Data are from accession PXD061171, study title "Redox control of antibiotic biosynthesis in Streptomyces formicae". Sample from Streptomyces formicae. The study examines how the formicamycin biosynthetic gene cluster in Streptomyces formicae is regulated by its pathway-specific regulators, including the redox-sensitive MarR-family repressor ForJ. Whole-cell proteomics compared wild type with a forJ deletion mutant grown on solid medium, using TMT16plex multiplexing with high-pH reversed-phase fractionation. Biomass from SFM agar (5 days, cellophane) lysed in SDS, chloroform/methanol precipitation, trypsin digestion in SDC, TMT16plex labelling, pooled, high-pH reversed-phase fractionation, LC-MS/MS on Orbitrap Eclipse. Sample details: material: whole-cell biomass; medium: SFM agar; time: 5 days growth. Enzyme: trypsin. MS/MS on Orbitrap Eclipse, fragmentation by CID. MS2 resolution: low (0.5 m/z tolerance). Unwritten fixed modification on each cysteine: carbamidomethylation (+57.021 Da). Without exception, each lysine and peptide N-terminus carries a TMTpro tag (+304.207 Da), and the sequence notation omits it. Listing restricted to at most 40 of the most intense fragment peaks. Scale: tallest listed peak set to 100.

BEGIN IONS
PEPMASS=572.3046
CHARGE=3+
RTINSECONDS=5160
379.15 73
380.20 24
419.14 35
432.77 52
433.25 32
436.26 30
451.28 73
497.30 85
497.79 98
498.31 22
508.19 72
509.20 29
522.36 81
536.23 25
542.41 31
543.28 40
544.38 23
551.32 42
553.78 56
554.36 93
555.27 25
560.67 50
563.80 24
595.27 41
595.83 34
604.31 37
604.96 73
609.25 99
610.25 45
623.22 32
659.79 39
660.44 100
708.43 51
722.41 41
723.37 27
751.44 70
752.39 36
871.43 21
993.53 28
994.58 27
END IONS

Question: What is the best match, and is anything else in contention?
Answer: FGLELELTEGM(ox)R
Posterior probability: 99%

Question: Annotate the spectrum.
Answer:
- y3, 379.15
- y4, 508.19
- y5, 609.25
- y6, 722.41
- b4, 751.44
- b6, 993.53
- b6^2, 497.30
- b7^2, 553.78
- y3 M+1, 380.20
- y5 M+1, 610.25
- b4 M+1, 752.39

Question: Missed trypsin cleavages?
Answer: Zero missed sites.